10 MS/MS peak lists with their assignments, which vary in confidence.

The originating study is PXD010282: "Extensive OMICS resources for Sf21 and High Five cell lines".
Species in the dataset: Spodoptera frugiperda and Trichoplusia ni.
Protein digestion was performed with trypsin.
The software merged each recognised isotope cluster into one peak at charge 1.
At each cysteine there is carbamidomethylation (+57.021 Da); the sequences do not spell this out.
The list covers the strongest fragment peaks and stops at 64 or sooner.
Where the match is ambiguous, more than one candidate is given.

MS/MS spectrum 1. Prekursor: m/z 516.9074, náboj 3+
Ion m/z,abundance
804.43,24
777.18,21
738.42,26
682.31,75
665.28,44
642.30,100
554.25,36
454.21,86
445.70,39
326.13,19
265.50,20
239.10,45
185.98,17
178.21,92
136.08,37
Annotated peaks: b5 at 642.30, y7^2+ at 454.21, y5 at 682.31, y5-NH3 at 665.28, y7-NH3^2+ at 445.70, imm(Y) at 136.08, y4 at 554.25
Potential peptides:
* YIHNNPQQDYEK, 0.90
Bond coverage: 3 of 11

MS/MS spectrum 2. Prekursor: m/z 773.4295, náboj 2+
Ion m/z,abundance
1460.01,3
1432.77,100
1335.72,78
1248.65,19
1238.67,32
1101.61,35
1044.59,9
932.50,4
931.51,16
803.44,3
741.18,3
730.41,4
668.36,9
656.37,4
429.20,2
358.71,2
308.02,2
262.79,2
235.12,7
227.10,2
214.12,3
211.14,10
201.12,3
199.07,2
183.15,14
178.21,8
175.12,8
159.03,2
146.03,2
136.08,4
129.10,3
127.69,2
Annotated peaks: y14 at 1432.77, y13 at 1335.72, y11 at 1101.61, y12 at 1238.67, y9 at 931.51, a2 at 183.15, b2 at 211.14, y13^2+ at 668.36, y10 at 1044.59, y1 at 175.12, int(PH) at 235.12, y6 at 656.37, y7 at 803.44
Potential peptides:
* LPPHGLGAFPAELAR, 0.99
Bond coverage: 9 of 14

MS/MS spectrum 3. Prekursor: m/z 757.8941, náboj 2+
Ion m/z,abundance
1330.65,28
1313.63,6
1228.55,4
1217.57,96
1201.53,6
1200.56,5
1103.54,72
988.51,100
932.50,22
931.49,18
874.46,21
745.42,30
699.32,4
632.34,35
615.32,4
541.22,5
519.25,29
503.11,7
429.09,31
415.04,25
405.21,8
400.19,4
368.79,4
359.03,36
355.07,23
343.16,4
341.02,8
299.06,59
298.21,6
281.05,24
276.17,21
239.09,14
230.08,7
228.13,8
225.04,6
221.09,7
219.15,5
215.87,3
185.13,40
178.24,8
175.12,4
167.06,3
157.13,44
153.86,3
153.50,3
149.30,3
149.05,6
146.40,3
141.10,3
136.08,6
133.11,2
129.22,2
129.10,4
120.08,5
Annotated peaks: y9 at 988.51, y11 at 1217.57, y10 at 1103.54, a2 at 157.13, b2 at 185.13, y5 at 632.34, y6 at 745.42, y4 at 519.25, y12 at 1330.65, y2 at 276.17, y7 at 874.46, y8 at 931.49, y3 at 405.21, int(LN) at 228.13, int(ND) at 230.08, y12-NH3 at 1313.63, b3 at 298.21, y11-NH3 at 1200.56, int(LND) at 343.16, y1 at 175.12, y5-NH3 at 615.32, int(LNDG) at 400.19
Potential peptides:
* AILNDGGEIINETR, 0.99
Bond coverage: 12 of 13

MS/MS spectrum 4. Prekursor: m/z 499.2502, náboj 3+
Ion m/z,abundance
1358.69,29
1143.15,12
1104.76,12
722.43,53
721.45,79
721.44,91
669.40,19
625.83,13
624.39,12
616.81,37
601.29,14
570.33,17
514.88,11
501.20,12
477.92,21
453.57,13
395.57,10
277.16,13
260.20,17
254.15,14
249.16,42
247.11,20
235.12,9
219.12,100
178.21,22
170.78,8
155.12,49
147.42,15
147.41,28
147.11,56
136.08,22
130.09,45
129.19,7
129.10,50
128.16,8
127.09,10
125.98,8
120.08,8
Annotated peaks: a2 at 219.12, y6 at 721.44, y1 at 147.11, y1-H2O at 129.10, y1-NH3 at 130.09, y10-NH3^2+ at 616.81, prec-CH4SO^3+ at 477.92, b2 at 247.11, y2 at 260.20, y5 at 624.39, imm(F) at 120.08
Potential peptides:
* M[Oxidation]VEFDHPHNLLK, 0.90
Bond coverage: 5 of 11

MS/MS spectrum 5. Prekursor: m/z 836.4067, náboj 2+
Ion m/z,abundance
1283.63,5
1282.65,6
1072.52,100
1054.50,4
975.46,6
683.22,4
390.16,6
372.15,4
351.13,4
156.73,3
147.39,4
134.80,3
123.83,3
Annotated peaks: y10 at 1072.52, y9 at 975.46, b4 at 390.16, y12 at 1282.65, y10-H2O at 1054.50, b4-H2O at 372.15
Potential peptides:
* SSQSPIPPTESDDAIK, 0.60

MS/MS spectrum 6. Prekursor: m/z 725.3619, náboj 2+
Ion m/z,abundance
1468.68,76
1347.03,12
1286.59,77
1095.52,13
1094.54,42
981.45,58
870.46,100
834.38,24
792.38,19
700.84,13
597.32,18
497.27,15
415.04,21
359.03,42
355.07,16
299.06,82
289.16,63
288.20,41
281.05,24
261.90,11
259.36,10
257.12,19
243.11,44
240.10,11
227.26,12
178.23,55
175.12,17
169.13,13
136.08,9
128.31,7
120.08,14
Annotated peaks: y8 at 981.45, b2 at 243.11, y9 at 1094.54, y2 at 288.20, y7 at 834.38, y1 at 175.12, imm(F) at 120.08
Potential peptides:
* QNILFGQDMDLR, 0.99
Bond coverage: 6 of 11

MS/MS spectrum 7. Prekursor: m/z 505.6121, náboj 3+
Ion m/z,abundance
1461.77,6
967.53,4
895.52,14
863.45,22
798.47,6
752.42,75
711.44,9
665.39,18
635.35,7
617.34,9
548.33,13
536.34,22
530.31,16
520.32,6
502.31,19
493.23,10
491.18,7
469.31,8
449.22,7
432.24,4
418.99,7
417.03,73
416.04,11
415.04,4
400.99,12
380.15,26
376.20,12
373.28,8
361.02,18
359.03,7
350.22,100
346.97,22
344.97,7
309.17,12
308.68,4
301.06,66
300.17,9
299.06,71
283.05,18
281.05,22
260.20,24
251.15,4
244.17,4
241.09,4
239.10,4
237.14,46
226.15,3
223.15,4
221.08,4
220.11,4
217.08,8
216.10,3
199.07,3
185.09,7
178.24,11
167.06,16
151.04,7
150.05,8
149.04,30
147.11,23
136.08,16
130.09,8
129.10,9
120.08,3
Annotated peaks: b3 at 350.22, y6 at 752.42, b2 at 237.14, int(SEY) at 380.15, y2 at 260.20, y1 at 147.11, y7-NH3 at 863.45, y4 at 536.34, y5 at 665.39, imm(Y) at 136.08, b5-H2O at 530.31, b5 at 548.33, b6-H2O^2+ at 309.17, int(SEYI) at 493.23, b6-H2O at 617.34, y1-H2O at 129.10, y1-NH3 at 130.09, int(SE) at 217.08, y3 at 373.28, b6 at 635.35, a5 at 520.32, int(HI) at 251.15, y8 at 967.53, int(HI-CO) at 223.15, int(SE-H2O) at 199.07, int(SQ) at 216.10
Potential peptides:
* VHIPTSQSEYIIK, 0.99
Bond coverage: 10 of 12

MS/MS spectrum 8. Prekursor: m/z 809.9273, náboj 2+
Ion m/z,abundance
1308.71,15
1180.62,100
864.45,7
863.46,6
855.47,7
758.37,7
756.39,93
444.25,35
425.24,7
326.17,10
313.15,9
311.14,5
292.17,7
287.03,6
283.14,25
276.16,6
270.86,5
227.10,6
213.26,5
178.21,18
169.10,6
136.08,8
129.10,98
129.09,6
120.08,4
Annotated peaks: y11 at 1180.62, y1-H2O at 129.10, y7 at 756.39, y4 at 444.25, a2 at 283.14, y12 at 1308.71, int(PEV) at 326.17, int(PSQ) at 313.15, imm(Y) at 136.08, int(YK) at 292.17, y8 at 855.47, int(PEVV) at 425.24, int(PA) at 169.10, b7 at 863.46, int(PE) at 227.10, y2 at 276.16, b2 at 311.14, imm(F) at 120.08
Potential peptides:
* FYKPEVVPSQPAEK, 0.90
Bond coverage: 6 of 13

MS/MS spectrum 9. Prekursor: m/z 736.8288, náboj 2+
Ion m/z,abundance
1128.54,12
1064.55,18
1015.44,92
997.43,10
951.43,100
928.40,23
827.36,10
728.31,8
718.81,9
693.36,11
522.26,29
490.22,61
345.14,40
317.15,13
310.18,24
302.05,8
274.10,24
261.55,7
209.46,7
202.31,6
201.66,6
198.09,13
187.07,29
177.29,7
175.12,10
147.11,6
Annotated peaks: y8-CH4SO at 951.43, y8 at 1015.44, y3-H2O at 490.22, b4 at 345.14, int(SGE) at 274.10, y7 at 928.40, a4 at 317.15, b3-H2O at 198.09, y6 at 827.36, y1 at 175.12, y8-H2O at 997.43
Potential peptides:
* ASGEISTM[Oxidation]ATWM[Oxidation]R, 0.90
Bond coverage: 5 of 12

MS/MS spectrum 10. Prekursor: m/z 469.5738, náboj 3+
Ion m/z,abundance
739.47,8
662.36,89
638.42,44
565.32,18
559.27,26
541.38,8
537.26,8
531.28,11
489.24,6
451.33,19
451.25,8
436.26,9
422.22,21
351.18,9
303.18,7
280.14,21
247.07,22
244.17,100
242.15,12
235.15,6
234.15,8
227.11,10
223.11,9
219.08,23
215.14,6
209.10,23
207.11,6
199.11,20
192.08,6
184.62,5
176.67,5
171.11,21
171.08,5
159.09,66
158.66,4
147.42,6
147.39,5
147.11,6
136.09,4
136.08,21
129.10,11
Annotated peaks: y6 at 662.36, imm(W) at 159.09, b6 at 559.27, b2 at 209.10, b3 at 280.14, b5 at 422.22, y5 at 565.32, a6 at 531.28, y2 at 227.11, int(PPLQ) at 436.26, b4 at 351.18
Potential peptides:
* AHAAAHWPPLQHA, 0.99
Bond coverage: 8 of 12